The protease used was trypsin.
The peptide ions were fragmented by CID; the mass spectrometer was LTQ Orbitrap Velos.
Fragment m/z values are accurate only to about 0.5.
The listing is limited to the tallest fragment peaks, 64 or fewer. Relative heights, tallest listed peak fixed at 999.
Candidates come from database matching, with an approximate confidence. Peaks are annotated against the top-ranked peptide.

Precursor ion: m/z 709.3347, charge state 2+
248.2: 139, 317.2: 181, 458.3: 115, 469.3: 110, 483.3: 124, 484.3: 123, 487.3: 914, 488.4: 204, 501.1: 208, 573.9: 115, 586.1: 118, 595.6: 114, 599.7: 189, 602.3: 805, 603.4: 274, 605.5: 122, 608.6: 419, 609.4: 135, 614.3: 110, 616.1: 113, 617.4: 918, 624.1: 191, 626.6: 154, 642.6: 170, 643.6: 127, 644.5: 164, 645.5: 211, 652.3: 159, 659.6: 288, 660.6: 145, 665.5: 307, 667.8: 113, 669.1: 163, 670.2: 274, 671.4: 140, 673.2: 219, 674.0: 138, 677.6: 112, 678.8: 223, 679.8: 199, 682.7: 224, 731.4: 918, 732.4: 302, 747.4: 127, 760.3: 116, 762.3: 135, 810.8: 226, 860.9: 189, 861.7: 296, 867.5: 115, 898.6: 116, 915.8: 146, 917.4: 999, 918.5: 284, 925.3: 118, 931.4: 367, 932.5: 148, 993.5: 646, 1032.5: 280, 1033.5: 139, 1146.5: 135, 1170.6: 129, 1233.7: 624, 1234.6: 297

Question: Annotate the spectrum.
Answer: 248.2 y2 +TK | 487.3 y5 +PAA | 602.3 y6 +D | 731.4 y7 +E | 917.4 y8 +W | 1032.5 y9 +D | 1146.5 y10 +N | 573.9 y10++ | 1233.7 y11 +S | 617.4 y11++ | 501.1 b5 | 931.4 b8 +WED | 1170.6 b11 +PAA | 469.3 y5-H2O | 483.3 b5-H2O | 670.2 b6-NH3 | 488.4 y5 M+1 | 603.4 y6 M+1 | 732.4 y7 M+1 | 918.5 y8 M+1 | 932.5 b8 M+1 | 1033.5 y9 M+1 | 1234.6 y11 M+1

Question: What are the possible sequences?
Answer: AISNDWEDPAATK [99%]

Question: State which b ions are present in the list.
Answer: b5, b8 and b11.

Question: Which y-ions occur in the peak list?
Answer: y2, y5, y6, y7, y8, y9, y10 and y11.

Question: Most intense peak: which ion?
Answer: m/z 917.4 is assigned as y8, that is, the last 8 residues (WEDPAATK), charge 1+.